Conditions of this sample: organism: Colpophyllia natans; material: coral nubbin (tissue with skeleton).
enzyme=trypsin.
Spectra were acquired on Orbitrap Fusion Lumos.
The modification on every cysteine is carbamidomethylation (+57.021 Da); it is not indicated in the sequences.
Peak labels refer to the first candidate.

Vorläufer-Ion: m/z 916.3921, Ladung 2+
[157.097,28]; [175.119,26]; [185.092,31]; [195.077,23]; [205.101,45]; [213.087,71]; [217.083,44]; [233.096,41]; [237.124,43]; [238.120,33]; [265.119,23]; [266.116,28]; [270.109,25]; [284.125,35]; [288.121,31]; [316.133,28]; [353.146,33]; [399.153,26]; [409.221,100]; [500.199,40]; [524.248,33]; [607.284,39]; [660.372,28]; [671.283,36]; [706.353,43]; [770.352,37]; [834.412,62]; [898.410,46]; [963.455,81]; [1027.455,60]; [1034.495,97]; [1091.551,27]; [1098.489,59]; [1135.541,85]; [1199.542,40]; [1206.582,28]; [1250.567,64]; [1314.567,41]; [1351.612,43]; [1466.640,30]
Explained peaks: 175.119 (y1); 409.221 (y3); 1027.455 (y8); 1098.489 (y9); 1199.542 (y10); 1314.567 (y11); 963.455 (y8-64); 1034.495 (y9-64); 1135.541 (y10-64); 1250.567 (y11-64); 1351.612 (y12-64); 1466.640 (y13-64); 213.087 (b2-18); 284.125 (b3-18); 399.153 (b4-18); 500.199 (b5-18); 270.109 (internal TAD-18); 288.121 (internal TAD)
Suggested sequence: ETADTDTADQVM[+15.9949]ESFR (prob. 0.90)
Modifications: oxidation on M12
Chemical formula: C73H114N20O33S
Precursor error: +6.5 ppm
Intensity explained: 55%
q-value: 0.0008
Order taken from the database: E1-T5, D9-E13, S14-F15